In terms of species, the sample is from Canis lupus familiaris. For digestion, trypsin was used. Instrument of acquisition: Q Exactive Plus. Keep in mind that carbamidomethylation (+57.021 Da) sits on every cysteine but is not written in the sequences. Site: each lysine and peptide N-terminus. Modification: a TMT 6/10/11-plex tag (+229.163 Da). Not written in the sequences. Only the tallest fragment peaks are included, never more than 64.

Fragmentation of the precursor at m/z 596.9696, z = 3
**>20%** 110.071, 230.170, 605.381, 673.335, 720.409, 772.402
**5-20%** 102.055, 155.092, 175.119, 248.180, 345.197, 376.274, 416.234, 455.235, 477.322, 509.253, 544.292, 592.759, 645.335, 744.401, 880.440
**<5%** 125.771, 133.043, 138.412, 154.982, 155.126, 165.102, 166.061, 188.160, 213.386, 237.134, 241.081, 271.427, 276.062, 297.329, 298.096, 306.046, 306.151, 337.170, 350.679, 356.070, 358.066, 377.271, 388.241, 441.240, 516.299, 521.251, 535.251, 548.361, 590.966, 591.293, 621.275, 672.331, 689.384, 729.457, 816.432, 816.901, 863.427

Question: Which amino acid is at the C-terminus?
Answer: Lysine (K).

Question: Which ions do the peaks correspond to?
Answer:
- y1 +K, 376.274
- y2 +T, 477.322
- y3 +A, 548.361
- y4 +G, 605.381
- y5 +D, 720.409
- y6 +C, 880.440
- y7++ +H, 509.253
- b1 +D, 345.197
- b2 +A, 416.234
- b3 +Q, 544.292
- b4 +E, 673.335
- b5 +V, 772.402
- b6++ +H, 455.235
- b7++ +C, 535.251
- b8++ +D, 592.759
- b9++ +G, 621.275
- a2, 388.241
- a3, 516.299
- parent-H2O+++, 590.966
- parent-NH3+++, 591.293
- int. VH, 237.134
- int. HC, 298.096
- Imm-E, 102.055
- Imm-H, 110.071
- Imm-C(cam), 133.043
- whole tag, 230.170

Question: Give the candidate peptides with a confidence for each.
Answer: DAQEVHCDGATK
Estimated confidence: 0.99

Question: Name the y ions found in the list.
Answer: y1, y2, y3, y4, y5, y6 and y7.

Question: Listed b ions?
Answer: b1, b2, b3, b4, b5, b6, b7, b8 and b9.

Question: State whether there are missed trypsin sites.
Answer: None.